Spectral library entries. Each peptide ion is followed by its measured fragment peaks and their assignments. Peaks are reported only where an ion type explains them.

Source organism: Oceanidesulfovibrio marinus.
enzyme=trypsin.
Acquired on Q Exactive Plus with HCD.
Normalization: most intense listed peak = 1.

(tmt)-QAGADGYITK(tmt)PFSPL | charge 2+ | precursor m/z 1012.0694
'229.15' '0.254' <y2>
'230.17' '1.000' <intact tag>
'316.19' '0.128' <y3>
'330.23' '0.161' <a1>
'332.16' '0.112' <PFS internal>
'358.23' '0.636' <b1>
'429.27' '0.283' <b2>
'557.33' '0.144' <b4>
'560.31' '0.202' <y5>
'672.35' '0.883' <b5>
'732.42' '0.863' <b10^2>
'854.48' '0.337' <b12^2>
'888.99' '0.120' <b13-H2O^2>
'892.44' '0.197' <b7>
'897.99' '0.821' <b13^2>
'917.57' '0.155' <y6>
'1003.55' '0.347' <p-NH3^2>
'1005.53' '0.144' <b8>
'1018.61' '0.133' <y7>
'1351.78' '0.248' <y10>
'1463.84' '0.141' <b10>
Posterior probability: 99%

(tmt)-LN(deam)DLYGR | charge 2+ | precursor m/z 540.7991
'112.09' '0.145' <imm(R-NH3)>
'136.08' '0.457' <imm(Y)>
'158.09' '0.288' <y1-NH3>
'175.12' '0.803' <y1>
'215.11' '0.258' <y2-NH3>
'230.17' '0.767' <intact tag>
'343.25' '0.141' <b1>
'378.18' '0.135' <y3-NH3>
'458.28' '0.317' <b2>
'508.29' '0.847' <y4>
'573.31' '1.000' <b3>
'623.31' '0.302' <y5>
'686.39' '0.385' <b4>
'849.45' '0.178' <b5>
'906.48' '0.154' <b6>
Posterior probability: 99%

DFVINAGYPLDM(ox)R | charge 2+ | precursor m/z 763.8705
'120.08' '0.094' <imm(F)>
'136.08' '0.038' <imm(Y)>
'158.09' '0.037' <y1-NH3>
'175.12' '0.071' <y1>
'185.16' '0.060' <VI-CO internal>
'186.09' '0.080' <NA internal>
'213.16' '0.034' <VI internal>
'228.13' '0.071' <IN internal>
'235.11' '0.492' <a2>
'243.11' '0.031' <NAG internal>
'247.14' '0.027' <FV internal>
'258.16' '0.284' <y2-CH4SO>
'263.10' '1.000' <b2>
'299.17' '0.039' <INA internal>
'322.15' '0.257' <y2>
'327.20' '0.033' <VIN internal>
'362.17' '0.472' <b3>
'475.25' '0.028' <b4>
'572.27' '0.025' <b5-NH3>
'583.32' '0.214' <y5-CH4SO>
'647.32' '0.280' <y5>
'660.33' '0.042' <b6>
'746.38' '0.049' <y6-CH4SO>
'803.40' '0.215' <y7-CH4SO>
'810.38' '0.047' <y6>
'867.40' '0.163' <y7>
'874.44' '0.113' <y8-CH4SO>
'938.44' '0.082' <y8>
'988.48' '0.237' <y9-CH4SO>
'1052.48' '0.145' <y9>
'1101.57' '0.108' <y10-CH4SO>
'1165.57' '0.056' <y10>
Posterior probability: 99%

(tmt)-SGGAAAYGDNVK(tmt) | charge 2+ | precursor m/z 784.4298
'230.17' '1.000' <intact tag>
'289.21' '0.064' <a1>
'317.20' '0.390' <b1>
'374.22' '0.125' <b2>
'376.28' '0.846' <y1>
'431.24' '0.154' <b3>
'474.29' '0.097' <a4>
'475.34' '0.153' <y2>
'502.28' '0.440' <b4>
'545.33' '0.077' <a5>
'573.32' '0.326' <b5>
'589.39' '0.911' <y3>
'616.36' '0.125' <a6>
'644.36' '0.484' <b6>
'704.41' '0.067' <y4>
'761.43' '0.277' <y5>
'775.42' '0.340' <p-H2O^2>
'775.92' '0.453' <p-NH3^2>
'807.42' '0.193' <b7>
'924.50' '0.265' <y6>
'979.47' '0.638' <b9>
'995.54' '0.176' <y7>
'1066.57' '0.178' <y8>
'1093.51' '0.197' <b10>
'1137.62' '0.069' <y9>
'1192.58' '0.160' <b11>
'1251.65' '0.143' <y11>
Posterior probability: 99%